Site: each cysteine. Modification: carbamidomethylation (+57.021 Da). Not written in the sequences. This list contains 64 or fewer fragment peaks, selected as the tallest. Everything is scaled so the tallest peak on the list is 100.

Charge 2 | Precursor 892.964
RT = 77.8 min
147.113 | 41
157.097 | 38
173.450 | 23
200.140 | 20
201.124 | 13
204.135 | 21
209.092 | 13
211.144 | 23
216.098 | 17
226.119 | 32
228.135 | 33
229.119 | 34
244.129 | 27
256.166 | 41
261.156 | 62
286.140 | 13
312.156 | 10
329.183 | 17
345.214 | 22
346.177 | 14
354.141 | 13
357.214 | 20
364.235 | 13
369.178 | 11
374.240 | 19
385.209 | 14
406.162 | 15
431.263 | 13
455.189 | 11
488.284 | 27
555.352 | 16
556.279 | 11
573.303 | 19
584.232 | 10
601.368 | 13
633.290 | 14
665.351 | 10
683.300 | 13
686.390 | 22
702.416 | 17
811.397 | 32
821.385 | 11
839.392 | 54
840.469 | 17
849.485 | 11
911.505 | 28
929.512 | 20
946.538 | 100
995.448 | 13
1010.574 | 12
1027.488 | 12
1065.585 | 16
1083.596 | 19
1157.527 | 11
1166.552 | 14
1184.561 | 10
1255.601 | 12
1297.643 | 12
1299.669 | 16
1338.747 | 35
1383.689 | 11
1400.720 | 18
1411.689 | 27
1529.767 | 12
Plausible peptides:
1) GVVETSEHPFTLNLNK (99%)
Mods: none
Molecular formula: C79H125N21O26
Cleavages seen: 13 of 15
Protein match: Metal-dependent carboxypeptidase (taq, D5RE17)
Protein positions: 224-239
Taxon: Fusobacterium nucleatum
Identified fragments:
| m/z | ion |
|---|---|
| 147.11 | y1+ |
| 157.10 | b2+ |
| 200.14 | internal LN-CO |
| 201.12 | internal VE-CO |
| 228.14 | internal LN |
| 229.12 | internal VE |
| 244.13 | y2-NH3+ |
| 256.17 | b3+ |
| 261.16 | y2+ |
| 329.18 | internal TLN |
| 346.18 | internal PFT |
| 354.14 | internal SEH |
| 357.21 | y3-NH3+ |
| 374.24 | y3+ |
| 385.21 | b4+ |
| 455.19 | internal TSEH |
| 488.28 | y4+ |
| 573.30 | internal PFTLN |
| 601.37 | y5+ |
| 686.39 | internal PFTLNL |
| 702.42 | y6+ |
| 811.40 | b15-NH3++ |
| 821.39 | b8-H2O+ |
| 839.39 | b8+ |
| 849.49 | y7+ |
| 929.51 | y8-NH3+ |
| 946.54 | y8+ |
| 1065.59 | y9-H2O+ |
| 1083.60 | y9+ |
| 1166.55 | b11-H2O+ |
| 1184.56 | b11+ |
| 1297.64 | b12+ |
| 1299.67 | y11+ |
| 1383.69 | y12-NH3+ |
| 1400.72 | y12+ |
| 1411.69 | b13+ |
| 1529.77 | y13+ |

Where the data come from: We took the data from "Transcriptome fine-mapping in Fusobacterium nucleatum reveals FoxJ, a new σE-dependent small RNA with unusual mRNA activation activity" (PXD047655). The sample was prepared from Fusobacterium nucleatum subsp. nucleatum ATCC 23726. Recorded for this sample: strain: ATCC 23726; material: cells; genome: NZ_CP028109.1. Protease for the digest: trypsin. Instrument: Orbitrap Fusion (fragmentation by HCD).